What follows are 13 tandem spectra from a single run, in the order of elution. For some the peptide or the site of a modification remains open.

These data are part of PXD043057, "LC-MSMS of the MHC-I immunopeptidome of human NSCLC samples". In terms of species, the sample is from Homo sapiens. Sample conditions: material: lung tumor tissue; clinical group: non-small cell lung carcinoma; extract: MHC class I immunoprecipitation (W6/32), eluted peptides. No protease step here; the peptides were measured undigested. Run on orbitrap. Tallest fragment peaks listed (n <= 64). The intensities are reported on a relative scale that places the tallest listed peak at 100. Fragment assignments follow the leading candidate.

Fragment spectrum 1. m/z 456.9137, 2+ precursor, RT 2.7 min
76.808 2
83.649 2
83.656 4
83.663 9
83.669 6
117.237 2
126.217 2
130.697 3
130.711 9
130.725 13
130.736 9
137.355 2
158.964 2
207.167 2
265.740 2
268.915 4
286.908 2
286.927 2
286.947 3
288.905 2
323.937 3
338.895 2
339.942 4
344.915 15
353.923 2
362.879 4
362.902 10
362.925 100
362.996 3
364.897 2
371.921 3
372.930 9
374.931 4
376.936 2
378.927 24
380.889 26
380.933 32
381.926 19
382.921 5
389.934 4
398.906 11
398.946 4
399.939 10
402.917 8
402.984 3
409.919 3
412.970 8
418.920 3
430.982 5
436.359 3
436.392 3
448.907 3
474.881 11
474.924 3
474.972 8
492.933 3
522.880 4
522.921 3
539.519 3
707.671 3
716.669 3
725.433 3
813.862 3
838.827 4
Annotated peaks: none made
Possible peptides: unidentified

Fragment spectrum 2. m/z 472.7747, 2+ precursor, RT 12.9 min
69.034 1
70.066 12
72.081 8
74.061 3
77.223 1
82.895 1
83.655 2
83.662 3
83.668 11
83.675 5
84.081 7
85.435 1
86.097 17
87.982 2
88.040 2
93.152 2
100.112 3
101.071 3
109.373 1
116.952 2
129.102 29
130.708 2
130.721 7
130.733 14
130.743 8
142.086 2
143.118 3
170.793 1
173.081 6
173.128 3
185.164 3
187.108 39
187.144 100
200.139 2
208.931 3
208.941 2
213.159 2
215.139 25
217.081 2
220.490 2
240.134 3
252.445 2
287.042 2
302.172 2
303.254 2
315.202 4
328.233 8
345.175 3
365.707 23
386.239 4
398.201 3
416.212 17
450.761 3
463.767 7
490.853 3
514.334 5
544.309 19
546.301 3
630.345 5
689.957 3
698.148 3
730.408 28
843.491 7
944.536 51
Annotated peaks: 187.108 is y2 +PA; 315.202 is y3 +K; 386.239 is y4 +A; 514.334 is y5 +K; 730.408 is y7 +SE; 365.707 is y7(2+); 843.491 is y8 +L; 215.139 is b2 +TL; 302.172 is b3 +S; 630.345 is b6 +EKA; 74.061 is a1; 187.144 is a2; 463.767 is parent-18(2+); 944.536 is parent; 200.139 is internal KA; 217.081 is internal SE; 328.233 is internal KAK; 345.175 is internal SEK; 416.212 is internal SEKA; 70.066 is Imm-P; 84.081 is Imm-K-17; 86.097 is Imm-L/I
Possible peptides:
* TLSEKAKPA (0.99)
Elemental formula: C41H73N11O14 | Backbone bonds with an ion: 7 of 8 | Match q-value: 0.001 | Protein: Apolipoprotein A-I (APOA1, P02647)

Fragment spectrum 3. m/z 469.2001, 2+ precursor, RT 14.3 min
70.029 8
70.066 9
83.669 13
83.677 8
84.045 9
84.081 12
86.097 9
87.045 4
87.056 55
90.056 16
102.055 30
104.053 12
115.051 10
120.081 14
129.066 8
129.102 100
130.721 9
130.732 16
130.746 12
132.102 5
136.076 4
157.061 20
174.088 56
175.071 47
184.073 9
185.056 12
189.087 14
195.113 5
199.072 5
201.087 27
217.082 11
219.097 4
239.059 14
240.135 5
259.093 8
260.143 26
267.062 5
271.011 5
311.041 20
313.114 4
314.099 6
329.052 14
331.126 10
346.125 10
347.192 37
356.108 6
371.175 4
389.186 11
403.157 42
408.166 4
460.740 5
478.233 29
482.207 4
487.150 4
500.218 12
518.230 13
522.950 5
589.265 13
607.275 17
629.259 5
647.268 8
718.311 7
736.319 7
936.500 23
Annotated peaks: 90.056 is y1 +A; 219.097 is y2 +E; 347.192 is y3 +K; 478.233 is y4 +M; 607.275 is y5 +E; 736.319 is y6 +E; 331.126 is b3 +NSE; 201.087 is y2-18; 589.265 is y5-18; 718.311 is y6-18; 184.073 is b2-18; 185.056 is b2-17; 313.114 is b3-18; 314.099 is b3-17; 87.056 is a1; 174.088 is a2; 346.125 is internal SEE; 371.175 is internal EMK-18; 389.186 is internal EMK; 518.230 is internal EEMK; 84.045 is Imm-E-18; 84.081 is Imm-K-17; 102.055 is Imm-E; 104.053 is Imm-M
Possible peptides:
* NSEEMKEA (0.99)
Elemental formula: C36H60N10O17S | Backbone bonds with an ion: 6 of 7 | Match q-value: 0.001 | Protein: Serine/threonine-protein kinase RIO3 (RIOK3, O14730)

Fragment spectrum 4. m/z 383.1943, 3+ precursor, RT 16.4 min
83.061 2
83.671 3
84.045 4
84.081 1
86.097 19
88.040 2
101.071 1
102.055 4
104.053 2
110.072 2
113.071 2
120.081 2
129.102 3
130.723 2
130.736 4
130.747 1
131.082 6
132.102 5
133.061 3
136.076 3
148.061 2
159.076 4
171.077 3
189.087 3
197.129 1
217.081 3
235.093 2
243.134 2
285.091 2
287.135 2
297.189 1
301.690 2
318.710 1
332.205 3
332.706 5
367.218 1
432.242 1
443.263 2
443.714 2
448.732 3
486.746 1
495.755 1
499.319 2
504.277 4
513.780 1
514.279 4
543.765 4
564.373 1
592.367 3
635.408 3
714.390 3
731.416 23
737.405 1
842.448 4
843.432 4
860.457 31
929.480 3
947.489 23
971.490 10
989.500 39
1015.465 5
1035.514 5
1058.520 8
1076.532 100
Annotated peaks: 148.061 is y1 +E; 504.277 is y4 +SLR; 731.416 is y6 +AR; 860.457 is y7 +E; 989.500 is y8 +E; 1076.532 is y9 +S; 159.076 is b2 +AS; 287.135 is y2-17; 714.390 is y6-17; 842.448 is y7-18; 843.432 is y7-17; 971.490 is y8-18; 486.746 is y8-17(2+); 1058.520 is y9-18; 131.082 is a2; 189.087 is internal SE-28; 217.081 is internal SE; 84.045 is Imm-E-18; 86.097 is Imm-L/I; 102.055 is Imm-E
Possible peptides:
* ASEEARSLRE (0.95)
Elemental formula: C45H78N16O19 | Backbone bonds with an ion: 6 of 9 | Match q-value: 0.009 | Protein: cAMP-dependent protein kinase type I-alpha regulatory subunit (PRKAR1A, P10644)

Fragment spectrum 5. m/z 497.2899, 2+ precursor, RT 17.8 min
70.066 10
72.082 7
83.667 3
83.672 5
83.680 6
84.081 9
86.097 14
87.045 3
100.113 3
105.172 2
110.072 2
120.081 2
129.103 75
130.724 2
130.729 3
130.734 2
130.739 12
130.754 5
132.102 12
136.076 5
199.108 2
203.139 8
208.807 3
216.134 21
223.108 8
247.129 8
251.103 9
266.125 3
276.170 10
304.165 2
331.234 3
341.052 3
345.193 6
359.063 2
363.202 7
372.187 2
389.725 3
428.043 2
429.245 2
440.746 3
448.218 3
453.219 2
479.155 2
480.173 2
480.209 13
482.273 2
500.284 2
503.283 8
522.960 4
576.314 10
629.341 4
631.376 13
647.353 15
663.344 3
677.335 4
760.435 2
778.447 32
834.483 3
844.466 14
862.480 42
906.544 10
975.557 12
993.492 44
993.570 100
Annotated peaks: 132.102 is y1 +L; 203.139 is y2 +A; 331.234 is y3 +K; 503.283 is y5 +GD; 631.376 is y6 +K; 778.447 is y7 +F; 389.725 is y7(2+); 906.544 is y8 +K; 216.134 is b2 +SK; 363.202 is b3 +F; 663.344 is b6 +KGD; 862.480 is b8 +KA; 760.435 is y7-18; 199.108 is b2-17; 345.193 is b3-18; 844.466 is b8-18; 834.483 is a8; 993.570 is parent; 372.187 is internal GDKA; 429.245 is internal KGDK; 448.218 is internal FKGD; 84.081 is Imm-K-17; 86.097 is Imm-L/I; 120.081 is Imm-F
Possible peptides:
* SKFKGDKAL (0.99)
Elemental formula: C45H76N12O13 | Backbone bonds with an ion: 7 of 8 | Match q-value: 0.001

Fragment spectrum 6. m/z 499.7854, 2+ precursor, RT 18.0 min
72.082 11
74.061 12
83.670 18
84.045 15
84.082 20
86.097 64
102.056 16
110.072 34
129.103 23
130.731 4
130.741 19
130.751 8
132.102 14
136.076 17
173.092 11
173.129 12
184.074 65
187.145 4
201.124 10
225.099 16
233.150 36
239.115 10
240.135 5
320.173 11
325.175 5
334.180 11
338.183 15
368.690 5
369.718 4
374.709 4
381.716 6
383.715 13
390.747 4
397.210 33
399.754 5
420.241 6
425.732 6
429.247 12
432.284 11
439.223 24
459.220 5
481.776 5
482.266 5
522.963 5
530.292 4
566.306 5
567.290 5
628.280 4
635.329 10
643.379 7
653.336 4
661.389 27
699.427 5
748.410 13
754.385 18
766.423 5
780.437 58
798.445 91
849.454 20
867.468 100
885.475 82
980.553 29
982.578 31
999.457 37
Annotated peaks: 132.102 is y1 +L; 233.150 is y2 +T; 432.284 is y4 +KA; 661.389 is y6 +TQ; 798.445 is y7 +H; 885.475 is y8 +S; 201.124 is b2 +IS; 338.183 is b3 +H; 567.290 is b5 +TQ; 766.423 is b7 +KA; 383.715 is b7(2+); 867.468 is b8 +T; 643.379 is y6-18; 780.437 is y7-18; 320.173 is b3-18; 748.410 is b7-18; 374.709 is b7-18(2+); 849.454 is b8-18; 173.129 is a2; 173.092 is internal AT; 225.099 is internal SH; 239.115 is internal HT; 429.247 is internal TQKA; 74.061 is Imm-T; 84.045 is Imm-Q-17; 84.082 is Imm-K-17; 86.097 is Imm-L/I; 110.072 is Imm-H
Possible peptides:
* ISHTQKATL (0.99)
Elemental formula: C43H75N13O14 | Backbone bonds with an ion: 6 of 8 | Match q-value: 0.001

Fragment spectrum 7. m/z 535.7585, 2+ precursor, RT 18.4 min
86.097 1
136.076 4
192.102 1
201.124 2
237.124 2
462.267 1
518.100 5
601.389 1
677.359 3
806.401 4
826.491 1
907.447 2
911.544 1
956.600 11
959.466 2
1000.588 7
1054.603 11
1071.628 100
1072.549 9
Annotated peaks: 462.267 is y4; 677.359 is y6 +SQ; 806.401 is y7 +E; 907.447 is y8 +T; 237.124 is a2; 86.097 is Imm-L/I; 136.076 is Imm-Y
Possible peptides:
* YTESQSSLR (0.90)
Elemental formula: C44H71N13O18 | Backbone bonds with an ion: 4 of 8 | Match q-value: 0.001 | Protein: PDZ and LIM domain protein 2 (PDLIM2, Q96JY6)

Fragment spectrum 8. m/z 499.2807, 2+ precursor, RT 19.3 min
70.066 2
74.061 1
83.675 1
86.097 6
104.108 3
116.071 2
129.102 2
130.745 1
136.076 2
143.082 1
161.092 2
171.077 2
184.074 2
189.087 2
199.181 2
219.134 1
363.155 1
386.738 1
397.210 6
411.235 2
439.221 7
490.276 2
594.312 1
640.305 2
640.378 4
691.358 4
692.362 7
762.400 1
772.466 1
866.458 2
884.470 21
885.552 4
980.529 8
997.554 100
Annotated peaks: 219.134 is y2 +SL; 640.378 is y6; 866.458 is b8; 184.074 is b2-18; 594.312 is b5-17; 691.358 is b6-17; 762.400 is b7-17; 490.276 is parent-18(2+); 997.554 is parent; 70.066 is Imm-P; 86.097 is Imm-L/I
Possible peptides:
* NSRPRPASL (0.90)
Elemental formula: C41H72N16O13 | Backbone bonds with an ion: 3 of 8 | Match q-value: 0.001 | Protein: Specifically androgen-regulated gene protein (SARG, Q9BW04)

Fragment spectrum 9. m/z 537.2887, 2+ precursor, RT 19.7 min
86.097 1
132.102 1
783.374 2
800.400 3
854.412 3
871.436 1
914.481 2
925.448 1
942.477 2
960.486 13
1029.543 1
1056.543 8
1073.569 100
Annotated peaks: 132.102 is y1 +L; 800.400 is b6; 871.436 is b7 +A; 942.477 is b8 +A; 783.374 is b6-17; 854.412 is b7-17; 925.448 is b8-17; 914.481 is a8; 1073.569 is parent; 86.097 is Imm-L/I
Possible peptides:
* RQRETEAAL (0.90)
Elemental formula: C43H76N16O16 | Backbone bonds with an ion: 3 of 8 | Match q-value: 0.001 | Protein: Glucose-induced degradation protein 8 homolog (GID8, Q9NWU2)

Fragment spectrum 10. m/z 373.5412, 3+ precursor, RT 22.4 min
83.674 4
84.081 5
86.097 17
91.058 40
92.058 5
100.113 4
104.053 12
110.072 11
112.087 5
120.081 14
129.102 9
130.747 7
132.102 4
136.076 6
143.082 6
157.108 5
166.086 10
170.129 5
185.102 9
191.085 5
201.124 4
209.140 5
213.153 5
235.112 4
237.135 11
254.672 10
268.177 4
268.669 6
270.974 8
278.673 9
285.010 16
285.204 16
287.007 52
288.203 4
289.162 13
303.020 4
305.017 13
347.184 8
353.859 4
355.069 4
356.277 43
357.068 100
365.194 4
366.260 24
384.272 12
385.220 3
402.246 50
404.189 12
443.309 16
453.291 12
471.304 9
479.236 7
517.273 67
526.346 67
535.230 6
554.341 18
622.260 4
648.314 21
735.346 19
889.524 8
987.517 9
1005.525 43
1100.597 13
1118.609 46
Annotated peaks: 132.102 is y1 +L; 288.203 is y2 +R; 402.246 is y3 +N; 517.273 is y4 +D; 648.314 is y5 +M; 735.346 is y6 +S; 285.204 is b2 +RK; 384.272 is b3 +V; 471.304 is b4 +S; 987.517 is b8; 385.220 is y3-17; 268.177 is b2-17; 366.260 is b3-18; 453.291 is b4-18; 356.277 is a3; 443.309 is a4; 1118.609 is parent; 84.081 is Imm-K-17; 86.097 is Imm-L/I; 104.053 is Imm-M; 112.087 is Imm-R-17
Possible peptides:
* RKVSMDNRL (0.99)
Elemental formula: C45H83N17O14S | Backbone bonds with an ion: 7 of 8 | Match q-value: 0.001 | Protein: eIF5-mimic protein 2 (BZW1, Q7L1Q6)

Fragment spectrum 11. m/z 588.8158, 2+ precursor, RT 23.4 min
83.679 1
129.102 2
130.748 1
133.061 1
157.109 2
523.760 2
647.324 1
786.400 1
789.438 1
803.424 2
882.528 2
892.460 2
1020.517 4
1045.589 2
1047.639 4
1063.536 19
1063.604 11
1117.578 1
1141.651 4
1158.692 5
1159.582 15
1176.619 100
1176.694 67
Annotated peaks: 892.460 is y8; 1020.517 is y9 +Q; 647.324 is b6; 803.424 is b7 +R; 786.400 is b7-17; 1176.619 is parent
Possible peptides:
* RQFSGARNQL (0.90)
Elemental formula: C49H81N19O15 | Backbone bonds with an ion: 4 of 9 | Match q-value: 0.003 | Protein: Y-box-binding protein 3 (YBX3, P16989)

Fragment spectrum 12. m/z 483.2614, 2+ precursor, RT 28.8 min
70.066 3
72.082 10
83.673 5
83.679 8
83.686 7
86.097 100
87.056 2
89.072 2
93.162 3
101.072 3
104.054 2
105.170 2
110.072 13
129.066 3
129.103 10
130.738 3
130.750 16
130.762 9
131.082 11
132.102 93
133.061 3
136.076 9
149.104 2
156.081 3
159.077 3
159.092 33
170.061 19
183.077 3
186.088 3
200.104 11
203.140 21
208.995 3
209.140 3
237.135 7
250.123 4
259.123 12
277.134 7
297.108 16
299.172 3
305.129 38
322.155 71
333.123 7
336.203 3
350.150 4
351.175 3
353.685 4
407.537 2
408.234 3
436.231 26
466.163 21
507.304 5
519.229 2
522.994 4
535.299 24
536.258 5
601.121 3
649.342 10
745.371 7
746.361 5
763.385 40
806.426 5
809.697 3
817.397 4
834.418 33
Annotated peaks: 132.102 is y1 +L; 203.140 is y2 +A; 200.104 is b2 +AQ; 299.172 is b3 +V; 436.231 is b4 +H; 535.299 is b5 +V; 649.342 is b6 +N; 353.685 is b7(2+) +G; 763.385 is b8 +G; 834.418 is b9 +A; 183.077 is b2-17; 745.371 is b8-18; 746.361 is b8-17; 817.397 is b9-17; 408.234 is a4; 507.304 is a5; 806.426 is a9; 129.066 is internal GA; 186.088 is internal GGA; 209.140 is internal VH-28; 237.135 is internal VH; 336.203 is internal VHV; 351.175 is internal HVN; 72.082 is Imm-V; 86.097 is Imm-L/I; 87.056 is Imm-N; 101.072 is Imm-Q; 110.072 is Imm-H
Possible peptides:
* AQVHVNGGAL (0.99)
Elemental formula: C41H68N14O13 | Backbone bonds with an ion: 8 of 9 | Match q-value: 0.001 | Protein: Tensin-1 (TNS1, Q9HBL0)

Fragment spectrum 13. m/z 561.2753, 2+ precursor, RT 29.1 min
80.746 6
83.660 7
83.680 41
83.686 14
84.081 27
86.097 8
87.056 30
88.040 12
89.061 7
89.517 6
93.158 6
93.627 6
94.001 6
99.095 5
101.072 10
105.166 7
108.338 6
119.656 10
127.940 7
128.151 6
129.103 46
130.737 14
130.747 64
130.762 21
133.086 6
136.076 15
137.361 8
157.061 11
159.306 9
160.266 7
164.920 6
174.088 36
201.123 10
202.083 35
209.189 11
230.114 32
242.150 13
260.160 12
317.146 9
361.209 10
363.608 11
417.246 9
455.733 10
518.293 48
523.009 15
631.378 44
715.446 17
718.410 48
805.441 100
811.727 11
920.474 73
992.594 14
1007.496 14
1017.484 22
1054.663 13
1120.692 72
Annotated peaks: 417.246 is y3 +LRE; 518.293 is y4 +T; 631.378 is y5 +L; 718.410 is y6 +S; 805.441 is y7 +S; 920.474 is y8 +D; 1007.496 is y9 +S; 202.083 is b2 +NS; 87.056 is a1; 174.088 is a2; 86.097 is Imm-L/I; 88.040 is Imm-D
Possible peptides:
* NSDSSLTLRE (0.99)
Elemental formula: C44H76N14O20 | Backbone bonds with an ion: 7 of 9 | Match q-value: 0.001 | Protein: Follistatin-related protein 4 (FSTL4, Q6MZW2)